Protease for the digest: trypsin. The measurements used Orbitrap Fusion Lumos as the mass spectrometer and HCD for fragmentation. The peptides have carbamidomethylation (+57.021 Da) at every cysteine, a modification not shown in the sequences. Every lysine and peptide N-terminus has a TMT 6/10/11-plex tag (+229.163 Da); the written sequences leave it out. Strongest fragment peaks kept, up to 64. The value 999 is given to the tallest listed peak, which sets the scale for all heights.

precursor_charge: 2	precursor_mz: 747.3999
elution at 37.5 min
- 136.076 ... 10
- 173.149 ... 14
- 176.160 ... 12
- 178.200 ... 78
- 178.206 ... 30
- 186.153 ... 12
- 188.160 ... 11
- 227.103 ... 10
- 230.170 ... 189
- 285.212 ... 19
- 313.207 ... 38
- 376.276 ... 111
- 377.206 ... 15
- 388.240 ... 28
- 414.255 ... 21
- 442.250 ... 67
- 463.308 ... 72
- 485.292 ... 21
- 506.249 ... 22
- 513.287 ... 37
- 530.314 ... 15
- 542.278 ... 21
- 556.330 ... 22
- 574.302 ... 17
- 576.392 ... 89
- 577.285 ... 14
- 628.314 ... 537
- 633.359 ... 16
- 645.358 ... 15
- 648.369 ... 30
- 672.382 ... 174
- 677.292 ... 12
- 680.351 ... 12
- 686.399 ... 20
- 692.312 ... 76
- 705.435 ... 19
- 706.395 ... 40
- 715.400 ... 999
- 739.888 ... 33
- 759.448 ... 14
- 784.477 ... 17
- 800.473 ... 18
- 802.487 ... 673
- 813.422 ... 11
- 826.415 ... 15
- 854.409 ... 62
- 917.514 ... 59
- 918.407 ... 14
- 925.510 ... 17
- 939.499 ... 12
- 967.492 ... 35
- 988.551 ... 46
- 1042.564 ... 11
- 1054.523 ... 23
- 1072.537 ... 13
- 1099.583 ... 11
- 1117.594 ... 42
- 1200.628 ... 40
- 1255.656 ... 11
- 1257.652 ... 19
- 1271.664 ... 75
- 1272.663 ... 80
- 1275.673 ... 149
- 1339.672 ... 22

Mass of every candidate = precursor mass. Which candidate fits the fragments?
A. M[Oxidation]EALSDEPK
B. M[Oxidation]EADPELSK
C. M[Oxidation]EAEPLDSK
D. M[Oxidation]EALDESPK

B, that is, M[Oxidation]EADPELSK. Matched ions (b and y): 7 for A, 13 for B, 8 for C and 7 for D.

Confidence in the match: 99%
Annotated peaks: 715.400 (prec-CH4SO++), 802.487 (y5), 628.314 (b4-CH4SO), 230.170 (cleaved tag), 376.276 (y1), 576.392 (y3), 692.312 (b4), 463.308 (y2), 442.250 (b2-CH4SO), 854.409 (b6-CH4SO), 917.514 (y6), 988.551 (y7), 1117.594 (y8), 513.287 (b3-CH4SO), 967.492 (b7-CH4SO), 1054.523 (b8-CH4SO), 506.249 (b2), 705.435 (y4), 784.477 (y5-H2O), 377.206 (b1), 918.407 (b6), 577.285 (b3), 1099.583 (y8-H2O)